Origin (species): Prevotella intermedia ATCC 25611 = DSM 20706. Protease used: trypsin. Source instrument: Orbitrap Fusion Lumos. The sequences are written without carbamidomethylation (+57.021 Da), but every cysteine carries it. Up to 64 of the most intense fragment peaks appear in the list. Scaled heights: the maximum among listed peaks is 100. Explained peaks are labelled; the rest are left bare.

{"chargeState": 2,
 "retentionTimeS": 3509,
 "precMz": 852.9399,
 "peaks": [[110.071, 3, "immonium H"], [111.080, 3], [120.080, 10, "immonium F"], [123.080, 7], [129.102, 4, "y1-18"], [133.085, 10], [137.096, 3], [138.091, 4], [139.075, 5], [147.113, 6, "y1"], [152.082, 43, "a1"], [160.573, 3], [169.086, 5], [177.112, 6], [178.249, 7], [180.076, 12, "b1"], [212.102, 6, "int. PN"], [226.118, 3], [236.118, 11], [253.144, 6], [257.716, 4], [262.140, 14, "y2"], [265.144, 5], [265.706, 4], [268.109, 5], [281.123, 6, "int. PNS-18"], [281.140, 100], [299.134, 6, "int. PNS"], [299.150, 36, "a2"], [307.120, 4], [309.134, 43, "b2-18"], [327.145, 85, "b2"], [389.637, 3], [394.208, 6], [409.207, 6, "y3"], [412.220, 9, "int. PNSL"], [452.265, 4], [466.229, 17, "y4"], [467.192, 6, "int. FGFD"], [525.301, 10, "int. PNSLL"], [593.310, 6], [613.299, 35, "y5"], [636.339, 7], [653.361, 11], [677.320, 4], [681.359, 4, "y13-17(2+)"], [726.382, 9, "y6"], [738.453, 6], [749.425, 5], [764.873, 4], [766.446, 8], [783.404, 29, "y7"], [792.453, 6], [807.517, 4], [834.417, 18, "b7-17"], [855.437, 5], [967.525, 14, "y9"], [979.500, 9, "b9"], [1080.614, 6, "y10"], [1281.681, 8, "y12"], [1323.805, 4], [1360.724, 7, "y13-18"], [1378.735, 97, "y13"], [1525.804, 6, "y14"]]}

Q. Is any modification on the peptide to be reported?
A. Yes. What should be reported: acetylation on the N-terminus.

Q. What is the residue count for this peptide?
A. The peptide is 15 residues long.

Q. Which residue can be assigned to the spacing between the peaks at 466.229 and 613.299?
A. The interval measures 147.070 and matches phenylalanine (F), residue mass 147.068.

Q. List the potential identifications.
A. {"(+42.01)-HFPNSLLAGIFGFDK": "fairly confident, 90%"}

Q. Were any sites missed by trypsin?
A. No missed sites.